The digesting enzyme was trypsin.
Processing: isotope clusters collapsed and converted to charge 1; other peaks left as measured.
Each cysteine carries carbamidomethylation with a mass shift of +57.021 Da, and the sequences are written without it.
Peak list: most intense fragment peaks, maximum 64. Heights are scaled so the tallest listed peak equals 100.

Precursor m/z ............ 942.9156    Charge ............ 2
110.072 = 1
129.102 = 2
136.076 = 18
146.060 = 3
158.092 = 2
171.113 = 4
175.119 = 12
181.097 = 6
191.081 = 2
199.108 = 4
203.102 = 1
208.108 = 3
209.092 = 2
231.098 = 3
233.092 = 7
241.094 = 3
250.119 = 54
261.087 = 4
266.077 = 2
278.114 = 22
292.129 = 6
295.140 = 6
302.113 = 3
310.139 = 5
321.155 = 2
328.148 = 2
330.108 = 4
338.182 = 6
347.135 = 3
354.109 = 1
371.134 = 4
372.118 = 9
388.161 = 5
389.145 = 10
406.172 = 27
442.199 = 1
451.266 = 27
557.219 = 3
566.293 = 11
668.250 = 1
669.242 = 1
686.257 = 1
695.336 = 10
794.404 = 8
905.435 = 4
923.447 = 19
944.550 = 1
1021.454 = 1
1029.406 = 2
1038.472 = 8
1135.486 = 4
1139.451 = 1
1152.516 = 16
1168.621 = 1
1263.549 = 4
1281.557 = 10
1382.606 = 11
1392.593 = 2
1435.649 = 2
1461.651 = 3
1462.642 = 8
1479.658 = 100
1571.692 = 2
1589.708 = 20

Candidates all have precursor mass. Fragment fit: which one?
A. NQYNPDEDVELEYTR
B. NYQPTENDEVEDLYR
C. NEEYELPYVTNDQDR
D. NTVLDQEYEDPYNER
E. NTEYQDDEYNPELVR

Option B: NYQPTENDEVEDLYR. Per candidate, the matched b and y ions number 3 for A, 14 for B, 1 for C, 1 for D and 1 for E.

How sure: 0.99
Peak annotations: y12 = 1479.658, a2 = 250.119, y3 = 451.266, b3 = 406.172, b2 = 278.114, y13-H2O = 1589.708, y7 = 923.447, immonium Y = 136.076, y9 = 1152.516, y1 = 175.119, y4 = 566.293, y11 = 1382.606, y5 = 695.336, y10 = 1281.557, b3-NH3 = 389.145, y8 = 1038.472, y6 = 794.404, y12-NH3 = 1462.642, y2 = 338.182, YQ internal = 292.129, PT-H2O internal = 181.097, b3-H2O = 388.161, PTE-H2O internal = 310.139, y7-H2O = 905.435, PT-CO internal = 171.113, y10-H2O = 1263.549, b2-NH3 = 261.087, y9-NH3 = 1135.486, PT internal = 199.108, y12-H2O = 1461.651, PTEND internal = 557.219, TE internal = 231.098, y2-NH3 = 321.155, PTE internal = 328.148, y1-NH3 = 158.092, y8-NH3 = 1021.454, TE-CO internal = 203.102